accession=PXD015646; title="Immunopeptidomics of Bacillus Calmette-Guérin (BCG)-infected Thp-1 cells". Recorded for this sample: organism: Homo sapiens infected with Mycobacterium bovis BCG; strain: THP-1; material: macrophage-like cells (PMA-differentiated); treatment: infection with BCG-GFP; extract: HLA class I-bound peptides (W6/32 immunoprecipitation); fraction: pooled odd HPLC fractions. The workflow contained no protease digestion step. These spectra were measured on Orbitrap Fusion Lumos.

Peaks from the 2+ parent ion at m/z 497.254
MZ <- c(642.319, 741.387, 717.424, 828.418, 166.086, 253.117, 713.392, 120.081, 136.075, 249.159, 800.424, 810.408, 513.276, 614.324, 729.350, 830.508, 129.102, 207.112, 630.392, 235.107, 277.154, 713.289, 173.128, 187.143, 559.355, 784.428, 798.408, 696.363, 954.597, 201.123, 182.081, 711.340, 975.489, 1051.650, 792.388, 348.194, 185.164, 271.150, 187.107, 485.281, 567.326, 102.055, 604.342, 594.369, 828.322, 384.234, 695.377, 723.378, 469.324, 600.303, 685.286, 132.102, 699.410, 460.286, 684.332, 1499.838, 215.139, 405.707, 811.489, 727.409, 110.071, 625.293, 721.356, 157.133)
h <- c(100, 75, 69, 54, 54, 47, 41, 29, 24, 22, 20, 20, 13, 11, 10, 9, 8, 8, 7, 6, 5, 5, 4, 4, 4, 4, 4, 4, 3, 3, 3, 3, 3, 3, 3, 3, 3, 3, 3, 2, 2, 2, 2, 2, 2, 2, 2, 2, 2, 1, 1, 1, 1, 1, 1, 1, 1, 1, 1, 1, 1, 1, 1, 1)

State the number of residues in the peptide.
A total of 9 residues.

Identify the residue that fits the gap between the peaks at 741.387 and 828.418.
The difference is 87.031, which corresponds to serine (S), residue mass 87.032.

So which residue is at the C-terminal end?
Phenylalanine [F].

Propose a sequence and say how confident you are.
GGRLEEVSF (near certain, 99%)

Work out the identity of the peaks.
immonium E = 102.055 | immonium F = 120.081 | y1 = 166.086 | int. VS = 187.107 | y2-H2O = 235.107 | y2 = 253.117 | b3 = 271.150 | b4 = 384.234 | b8-H2O++ = 405.707 | a5 = 485.281 | b5 = 513.276 | a6 = 614.324 | b6-NH3 = 625.293 | b6 = 642.319 | a7 = 713.392 | b7-H2O = 723.378 | b7 = 741.387 | a8 = 800.424 | b8-H2O = 810.408 | b8 = 828.418

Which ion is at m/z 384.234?
The ion observed at m/z 384.234 is b4. It represents the first 4 residues (GGRL), charge 1+.

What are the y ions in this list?
y1 and y2.

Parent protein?
Cysteine/serine-rich nuclear protein 1 (CSRNP1, Q96S65, Homo sapiens), residues 190 to 198.

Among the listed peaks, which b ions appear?
b3, b4, b5, b6, b7 and b8.